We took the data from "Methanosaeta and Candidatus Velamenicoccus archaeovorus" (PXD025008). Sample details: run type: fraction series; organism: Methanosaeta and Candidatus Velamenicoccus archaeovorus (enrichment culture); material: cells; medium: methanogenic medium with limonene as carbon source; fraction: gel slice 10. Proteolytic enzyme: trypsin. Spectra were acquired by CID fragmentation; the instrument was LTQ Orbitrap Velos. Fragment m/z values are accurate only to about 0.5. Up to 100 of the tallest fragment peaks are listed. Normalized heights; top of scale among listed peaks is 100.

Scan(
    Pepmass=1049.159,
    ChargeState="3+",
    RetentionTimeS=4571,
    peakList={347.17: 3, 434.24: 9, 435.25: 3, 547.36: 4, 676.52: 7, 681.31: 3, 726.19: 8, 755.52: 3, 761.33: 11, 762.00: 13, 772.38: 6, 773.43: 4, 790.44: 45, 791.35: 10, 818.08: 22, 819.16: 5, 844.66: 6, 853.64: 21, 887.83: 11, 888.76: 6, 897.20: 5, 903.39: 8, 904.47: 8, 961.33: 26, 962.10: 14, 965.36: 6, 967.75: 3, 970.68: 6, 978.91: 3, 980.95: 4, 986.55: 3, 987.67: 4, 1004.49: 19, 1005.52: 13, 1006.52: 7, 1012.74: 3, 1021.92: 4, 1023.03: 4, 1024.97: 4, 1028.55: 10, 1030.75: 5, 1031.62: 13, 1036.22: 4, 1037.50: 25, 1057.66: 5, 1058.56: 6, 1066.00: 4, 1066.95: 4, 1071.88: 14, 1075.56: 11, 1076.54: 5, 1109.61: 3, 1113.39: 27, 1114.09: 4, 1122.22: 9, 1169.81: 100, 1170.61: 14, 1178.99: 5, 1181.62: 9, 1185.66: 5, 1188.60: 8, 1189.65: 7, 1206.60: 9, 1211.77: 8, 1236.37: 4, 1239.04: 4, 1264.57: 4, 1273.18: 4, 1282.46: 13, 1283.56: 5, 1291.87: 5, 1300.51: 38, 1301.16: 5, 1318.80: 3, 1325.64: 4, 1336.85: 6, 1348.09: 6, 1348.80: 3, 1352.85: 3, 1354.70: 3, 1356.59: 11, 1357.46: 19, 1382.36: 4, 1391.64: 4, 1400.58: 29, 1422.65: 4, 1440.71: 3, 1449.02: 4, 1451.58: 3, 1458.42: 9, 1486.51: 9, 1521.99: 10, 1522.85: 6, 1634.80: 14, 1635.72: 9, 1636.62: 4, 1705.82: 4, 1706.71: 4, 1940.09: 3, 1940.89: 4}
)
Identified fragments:
m/z 347.17: y3
m/z 434.24: y4
m/z 435.25: y4 13C
m/z 547.36: y5
m/z 676.52: y6
m/z 761.33: b15++
m/z 772.38: y7-H2O
m/z 790.44: y7
m/z 791.35: y7 13C
m/z 818.08: b16++
m/z 853.64: b17++
m/z 887.83: b18-H2O++
m/z 903.39: y8
m/z 961.33: b19-H2O++
m/z 965.36: b9
m/z 970.68: b19++
m/z 986.55: y9-H2O
m/z 1004.49: y9
m/z 1005.52: y9 13C
m/z 1031.62: y20-H2O++
m/z 1036.22: b20++
m/z 1058.56: y10-NH3
m/z 1071.88: b21++
m/z 1075.56: y10
m/z 1076.54: y10 13C
m/z 1122.22: b22++
m/z 1169.81: b23-H2O++
m/z 1181.62: b11
m/z 1188.60: y11-H2O
m/z 1206.60: y11
m/z 1264.57: b12-H2O
m/z 1282.46: b12
m/z 1283.56: b12 13C
m/z 1300.51: b25++
m/z 1356.59: b26++
m/z 1400.58: b27++
m/z 1440.71: y13
m/z 1486.51: b29++
m/z 1634.80: b16
m/z 1635.72: b16 13C
m/z 1705.82: b17
m/z 1706.71: b17 13C
m/z 1940.09: b19
m/z 1940.89: b19 13C
Potential peptides:
  MGPGIM(ox)NTFTDTPAAIASFMATLNEISDGR | 0.55
  M(ox)GPGIMNTFTDTPAAIASFMATLNEISDGR | 0.40
These differ only in where the modification sits.
Precursor neutral mass: 3144.455 Da